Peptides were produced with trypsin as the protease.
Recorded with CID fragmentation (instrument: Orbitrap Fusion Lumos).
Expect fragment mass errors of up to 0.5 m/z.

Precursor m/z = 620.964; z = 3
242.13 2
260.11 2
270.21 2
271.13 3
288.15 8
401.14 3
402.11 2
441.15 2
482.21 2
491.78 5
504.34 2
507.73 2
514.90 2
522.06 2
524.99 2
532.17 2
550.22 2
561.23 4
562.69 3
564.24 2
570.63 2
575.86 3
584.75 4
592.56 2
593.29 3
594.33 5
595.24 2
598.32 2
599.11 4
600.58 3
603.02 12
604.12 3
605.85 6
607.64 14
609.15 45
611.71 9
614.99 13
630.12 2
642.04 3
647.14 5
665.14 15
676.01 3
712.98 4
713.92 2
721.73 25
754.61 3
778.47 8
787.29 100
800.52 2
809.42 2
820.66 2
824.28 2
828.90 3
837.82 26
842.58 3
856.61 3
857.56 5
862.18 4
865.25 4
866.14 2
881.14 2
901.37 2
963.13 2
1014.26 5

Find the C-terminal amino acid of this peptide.
K, lysine.

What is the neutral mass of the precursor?
From (m/z − 1.00728) × 3 we get 1859.870 Da.

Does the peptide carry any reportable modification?
No modification to report.

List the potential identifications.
{"WTMIDNHTWDMILGK": "confident, 99%"}

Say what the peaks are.
260.11 a2 | 288.15 b2 | 401.14 b3-H2O | 482.21 y8++ | 561.23 y5 | 593.29 b9++ | 607.64 y10++ | 614.99 precursor-H2O+++ | 647.14 b5 | 665.14 y11++ | 721.73 y12++ | 778.47 y13-H2O++ | 787.29 y13++ | 837.82 y14++

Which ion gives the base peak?
m/z: 787.29 | Ion: y13++ | Description: the last 13 residues (MIDNHTWDMILGK), charge 2+

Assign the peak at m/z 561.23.
m/z 561.23 corresponds to y5, i.e. the last 5 residues (MILGK), charge 1+.